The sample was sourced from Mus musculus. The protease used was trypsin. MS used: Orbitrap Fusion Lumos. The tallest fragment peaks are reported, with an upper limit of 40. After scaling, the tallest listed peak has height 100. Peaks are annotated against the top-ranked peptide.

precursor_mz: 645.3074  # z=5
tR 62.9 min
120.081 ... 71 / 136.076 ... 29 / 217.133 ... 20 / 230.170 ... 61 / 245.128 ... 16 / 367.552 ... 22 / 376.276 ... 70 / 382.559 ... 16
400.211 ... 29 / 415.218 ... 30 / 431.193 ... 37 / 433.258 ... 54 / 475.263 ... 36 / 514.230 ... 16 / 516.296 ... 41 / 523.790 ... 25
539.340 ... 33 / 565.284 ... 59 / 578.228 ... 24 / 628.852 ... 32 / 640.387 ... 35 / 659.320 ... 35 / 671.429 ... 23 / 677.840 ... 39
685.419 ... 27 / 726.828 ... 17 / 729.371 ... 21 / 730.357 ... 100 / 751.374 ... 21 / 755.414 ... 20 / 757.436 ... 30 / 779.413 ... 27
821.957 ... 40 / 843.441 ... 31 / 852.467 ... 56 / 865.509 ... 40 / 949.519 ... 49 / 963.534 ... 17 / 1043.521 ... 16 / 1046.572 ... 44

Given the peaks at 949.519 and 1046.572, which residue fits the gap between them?
The distance between the peaks is 97.053, which fits the residue mass of proline (P), 97.053.

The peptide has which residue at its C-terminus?
The residue is lysine (K).

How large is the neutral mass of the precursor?
Multiplying (m/z − 1.00728) by 5 gives a neutral mass of 3221.501 Da.

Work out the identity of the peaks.
376.276 is y1 +K(tmt) | 539.340 is y2 +Y | 640.387 is y3 +T | 755.414 is y4 +D | 852.467 is y5 +P | 949.519 is y6 +P | 475.263 is y6++ | 1046.572 is y7 +P | 523.790 is y7++ | 685.419 is b4 | 726.828 is b10++ | 865.509 is b6-H3PO4 | 433.258 is b6-H3PO4++ | 1043.521 is b7-NH3 | 565.284 is b8-H3PO4++ | 677.840 is b10-H3PO4++ | 751.374 is b11-H3PO4++ | 217.133 is FP-CO internal | 245.128 is FP internal | 431.193 is PFAD internal | 578.228 is PFADM(ox) internal | 120.081 is immonium F | 136.076 is immonium Y | 230.170 is cleaved tag

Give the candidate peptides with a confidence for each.
1) (tmt)-VRAEPT(ph)PS(ph)PQFPFADM(ox)PPPDTYK(tmt) - 0.99

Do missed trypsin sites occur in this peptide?
Count: 1. Location: after R2.

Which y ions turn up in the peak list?
y1, y2, y3, y4, y5, y6 and y7.

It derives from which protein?
Titin (Ttn, A2ASS6), residues 872 to 894.